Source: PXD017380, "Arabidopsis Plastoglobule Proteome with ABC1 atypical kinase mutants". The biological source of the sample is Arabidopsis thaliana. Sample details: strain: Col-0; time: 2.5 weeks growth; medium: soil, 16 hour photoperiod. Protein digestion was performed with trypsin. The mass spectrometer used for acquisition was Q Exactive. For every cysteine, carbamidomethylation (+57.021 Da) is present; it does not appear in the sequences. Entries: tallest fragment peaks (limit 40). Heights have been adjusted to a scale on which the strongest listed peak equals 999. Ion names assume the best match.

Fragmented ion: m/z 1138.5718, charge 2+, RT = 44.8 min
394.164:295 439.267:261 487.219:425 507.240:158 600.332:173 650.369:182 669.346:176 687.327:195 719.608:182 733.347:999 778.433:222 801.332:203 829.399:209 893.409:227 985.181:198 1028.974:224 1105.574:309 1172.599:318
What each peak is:
- 733.347: y6
- 1105.574: b11
- 394.164: y3
- 893.409: b9
- 669.346: y6-CH4SO
- 507.240: y4
Best candidate: YAAISQDSGLVPIVEPEIM(ox)LD, weak
Neutral mass: 2275.129 Da